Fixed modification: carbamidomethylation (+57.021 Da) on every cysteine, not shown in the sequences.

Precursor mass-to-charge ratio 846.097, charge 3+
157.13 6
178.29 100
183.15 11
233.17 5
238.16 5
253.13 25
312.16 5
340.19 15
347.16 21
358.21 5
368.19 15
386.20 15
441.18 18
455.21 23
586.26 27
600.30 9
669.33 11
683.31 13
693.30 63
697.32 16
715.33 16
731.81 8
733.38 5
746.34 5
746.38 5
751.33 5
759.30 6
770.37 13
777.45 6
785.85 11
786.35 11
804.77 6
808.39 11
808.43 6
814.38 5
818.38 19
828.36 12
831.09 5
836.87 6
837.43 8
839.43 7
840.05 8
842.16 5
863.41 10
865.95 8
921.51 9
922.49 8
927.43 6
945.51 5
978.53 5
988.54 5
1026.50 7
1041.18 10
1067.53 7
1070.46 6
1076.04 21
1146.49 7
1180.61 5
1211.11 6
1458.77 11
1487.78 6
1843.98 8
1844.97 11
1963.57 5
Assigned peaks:
m/z 253.13: y2
m/z 347.16: y6 2+
m/z 358.21: a5
m/z 368.19: b5-H2O
m/z 386.20: b5
m/z 441.18: internal PPMD
m/z 693.30: y6
m/z 808.39: y15 2+
m/z 808.43: b9
m/z 863.41: y8
m/z 921.51: b10
m/z 978.53: b11
m/z 1067.53: y20-NH3 2+
m/z 1076.04: y20 2+
m/z 1180.61: y23-H2O 2+
m/z 1487.78: b16
m/z 1843.98: b19
m/z 1844.97: b19 isotope
Candidates:
#1 ASVGAPPDILGPLGQNWGLPPMDPH (prob. 90%)
PTMs: none; Molecular formula: C115H174N30O33S; Bond coverage: 8 of 24; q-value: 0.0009; Organism: Escherichia coli; Neutral mass: 2535.269 Da; Termini: one end was not made by the enzyme; Residues whose order the peaks leave open: A1-A5, P6-I9, P12-N16, G18-L19, P20-D23, P24-H25

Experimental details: Derived from Escherichia coli. Conditions of this sample: fraction: peptide SEC fraction 7. For digestion, trypsin was used. Instrument: Orbitrap Fusion Lumos (fragmentation by HCD).